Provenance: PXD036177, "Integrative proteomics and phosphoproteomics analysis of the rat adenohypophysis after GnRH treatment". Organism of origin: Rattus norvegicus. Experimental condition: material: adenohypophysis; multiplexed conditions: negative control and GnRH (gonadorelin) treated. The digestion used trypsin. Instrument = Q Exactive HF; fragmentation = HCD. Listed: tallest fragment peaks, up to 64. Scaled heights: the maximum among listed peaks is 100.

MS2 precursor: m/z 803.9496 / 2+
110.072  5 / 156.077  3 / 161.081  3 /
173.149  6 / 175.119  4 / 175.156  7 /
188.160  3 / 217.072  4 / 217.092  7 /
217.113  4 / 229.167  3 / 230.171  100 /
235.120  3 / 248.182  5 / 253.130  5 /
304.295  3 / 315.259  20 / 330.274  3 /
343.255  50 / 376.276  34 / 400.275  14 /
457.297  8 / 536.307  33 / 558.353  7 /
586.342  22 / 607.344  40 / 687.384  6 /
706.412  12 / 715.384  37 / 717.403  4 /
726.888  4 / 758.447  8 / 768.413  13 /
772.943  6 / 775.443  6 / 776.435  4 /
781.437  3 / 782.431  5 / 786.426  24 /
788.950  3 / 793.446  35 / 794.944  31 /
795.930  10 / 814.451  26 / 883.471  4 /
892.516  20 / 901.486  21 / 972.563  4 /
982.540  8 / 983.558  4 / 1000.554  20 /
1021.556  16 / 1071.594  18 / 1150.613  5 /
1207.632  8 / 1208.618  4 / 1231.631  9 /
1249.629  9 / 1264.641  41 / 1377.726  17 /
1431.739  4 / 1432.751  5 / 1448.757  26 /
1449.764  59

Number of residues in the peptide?
11 residues.

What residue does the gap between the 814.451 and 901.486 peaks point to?
The gap equals 87.035 and corresponds to serine (S), which has a residue mass of 87.032.

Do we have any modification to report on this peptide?
Yes, the peptide bears a TMT 6/10/11-plex tag on the N-terminus, carbamidomethylation on C10 and a TMT 6/10/11-plex tag on K11.

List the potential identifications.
{"(tmt)-LGGEEVSVAC(cam)K(tmt)": "confident"}

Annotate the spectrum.
230.171 tag ion | 343.255 b1 | 1264.641 y10 | 607.344 y3 | 715.384 b5 | 793.446 y5 | 376.276 y1 | 536.307 y2 | 794.944 p-H2O²⁺ | 814.451 b6 | 586.342 b4 | 901.486 b7 | 315.259 a1 | 892.516 y6 | 1000.554 b8 | 1071.594 b9 | 1021.556 y7 | 400.275 b2 | 706.412 y4 | 1231.631 b10 | 457.297 b3 | 1207.632 y9 | 982.540 b8-H2O | 687.384 a5 | 775.443 y5-H2O | 883.471 b7-H2O | 972.563 a8

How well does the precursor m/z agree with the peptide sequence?
The calculated m/z comes out at 803.9474, for an error of +2.8 ppm.

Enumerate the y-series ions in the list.
y1, y2, y3, y4, y5, y6, y7, y9 and y10.

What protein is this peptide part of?
Alpha-2-HS-glycoprotein (Ahsg, P24090), residues 238 to 248.